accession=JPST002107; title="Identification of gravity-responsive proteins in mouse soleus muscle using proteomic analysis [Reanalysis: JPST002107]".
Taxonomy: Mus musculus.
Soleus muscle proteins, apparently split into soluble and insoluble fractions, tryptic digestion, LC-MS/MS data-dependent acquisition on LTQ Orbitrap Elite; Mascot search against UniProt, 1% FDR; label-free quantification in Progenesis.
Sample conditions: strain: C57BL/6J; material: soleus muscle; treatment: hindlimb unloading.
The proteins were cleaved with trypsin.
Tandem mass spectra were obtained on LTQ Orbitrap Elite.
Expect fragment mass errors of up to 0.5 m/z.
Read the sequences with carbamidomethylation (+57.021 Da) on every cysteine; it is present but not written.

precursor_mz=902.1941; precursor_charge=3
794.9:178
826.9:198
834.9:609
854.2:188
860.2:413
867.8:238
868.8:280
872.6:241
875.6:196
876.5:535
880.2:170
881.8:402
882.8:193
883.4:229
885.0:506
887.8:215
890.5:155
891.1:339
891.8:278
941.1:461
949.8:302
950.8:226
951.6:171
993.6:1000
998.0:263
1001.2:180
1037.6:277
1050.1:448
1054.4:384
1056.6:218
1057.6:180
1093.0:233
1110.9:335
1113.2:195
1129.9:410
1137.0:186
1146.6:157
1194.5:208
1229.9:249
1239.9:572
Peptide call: KVGEALNLVIPFQGKPRPQVVWTK, probability 60%
Observed mass: 2703.560 Da
Labelled peaks:
794.9:178 [?]
826.9:198 [?]
834.9:609 [y14++]
854.2:188 [?]
860.2:413 [?]
867.8:238 [?]
868.8:280 [?]
872.6:241 [?]
875.6:196 [?]
876.5:535 [?]
880.2:170 [?]
881.8:402 [?]
882.8:193 [?]
883.4:229 [?]
885.0:506 [?]
887.8:215 [?]
890.5:155 [?]
891.1:339 [y15++]
891.8:278 [?]
941.1:461 [?]
949.8:302 [?]
950.8:226 [?]
951.6:171 [?]
993.6:1000 [?]
998.0:263 [?]
1001.2:180 [?]
1037.6:277 [b10]
1050.1:448 [?]
1054.4:384 [y18++]
1056.6:218 [?]
1057.6:180 [?]
1093.0:233 [?]
1110.9:335 [y19++]
1113.2:195 [?]
1129.9:410 [?]
1137.0:186 [?]
1146.6:157 [y20++]
1194.5:208 [?]
1229.9:249 [?]
1239.9:572 [?]